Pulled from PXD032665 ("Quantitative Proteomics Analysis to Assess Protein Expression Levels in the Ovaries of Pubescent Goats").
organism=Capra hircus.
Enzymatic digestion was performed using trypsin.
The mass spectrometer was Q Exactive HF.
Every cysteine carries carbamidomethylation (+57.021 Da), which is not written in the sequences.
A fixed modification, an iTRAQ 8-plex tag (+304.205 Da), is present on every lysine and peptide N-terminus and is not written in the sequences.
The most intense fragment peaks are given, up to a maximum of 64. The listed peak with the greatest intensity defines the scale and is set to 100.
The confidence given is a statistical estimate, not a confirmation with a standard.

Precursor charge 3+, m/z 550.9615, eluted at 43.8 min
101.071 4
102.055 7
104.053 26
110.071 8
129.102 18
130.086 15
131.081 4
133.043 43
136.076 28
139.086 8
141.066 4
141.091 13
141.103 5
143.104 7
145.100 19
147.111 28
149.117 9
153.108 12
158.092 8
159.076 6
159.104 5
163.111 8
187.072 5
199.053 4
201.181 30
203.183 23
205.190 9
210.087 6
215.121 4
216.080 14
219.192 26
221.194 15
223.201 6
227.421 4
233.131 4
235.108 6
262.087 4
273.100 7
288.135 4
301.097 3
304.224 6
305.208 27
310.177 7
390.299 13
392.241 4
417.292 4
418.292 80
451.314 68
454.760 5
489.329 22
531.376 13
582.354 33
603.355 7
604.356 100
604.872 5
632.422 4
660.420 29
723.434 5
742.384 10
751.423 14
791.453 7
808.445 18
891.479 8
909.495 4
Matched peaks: y1 +K = 451.314 | y2 +M = 582.354 | y3 +C = 742.384 | b1 +L = 418.292 | b2 +A = 489.329 | b3 +D = 604.356 | b4 +F = 751.423 | b5 +G = 808.445 | b6 +T = 909.495 | b6-H2O = 891.479 | a1 = 390.299 | a4 = 723.434 | int. GT-CO = 131.081 | int. GT-H2O = 141.066 | int. GT = 159.076 | imm(M) = 104.053 | imm(C(cam)) = 133.043 | intact tag = 305.208
Match: LADFGTCMK - 0.99
Modified residues: only the fixed ones; Calculated monoisotopic mass: 1649.8731 Da; Explained intensity: 51%; Bond coverage: 8 of 8; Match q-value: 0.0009